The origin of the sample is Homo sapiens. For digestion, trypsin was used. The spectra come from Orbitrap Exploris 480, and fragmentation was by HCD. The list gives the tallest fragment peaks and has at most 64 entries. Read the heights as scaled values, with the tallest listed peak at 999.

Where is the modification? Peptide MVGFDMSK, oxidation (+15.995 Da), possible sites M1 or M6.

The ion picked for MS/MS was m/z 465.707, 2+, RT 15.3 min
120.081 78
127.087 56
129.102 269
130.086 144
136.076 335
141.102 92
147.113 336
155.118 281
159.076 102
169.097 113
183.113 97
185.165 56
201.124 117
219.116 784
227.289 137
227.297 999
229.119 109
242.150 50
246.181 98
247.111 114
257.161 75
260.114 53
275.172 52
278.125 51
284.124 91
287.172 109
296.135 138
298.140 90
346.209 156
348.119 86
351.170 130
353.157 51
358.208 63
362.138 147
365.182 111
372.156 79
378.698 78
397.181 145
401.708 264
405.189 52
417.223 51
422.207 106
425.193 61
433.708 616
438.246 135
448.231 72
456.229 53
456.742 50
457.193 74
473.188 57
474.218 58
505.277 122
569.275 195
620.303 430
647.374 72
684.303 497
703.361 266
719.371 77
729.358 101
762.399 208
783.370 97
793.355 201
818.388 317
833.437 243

b2 at 247.111, y3 at 365.182 and y6 at 684.303 can be explained by M1 but not by M6. The residue carrying it is M1: M[+15.9949]VGFDMSK.

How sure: 99%
Ion assignments: a2 (219.116) | p-CH4SO++ (433.708) | y6 (684.303) | y1 (147.113) | y1-H2O (129.102) | y1-NH3 (130.086) | b2 (247.111) | y3 (365.182) | y7 (783.370) | b2-CH4SO (183.113) | F immonium (120.081) | p-NH3++ (457.193)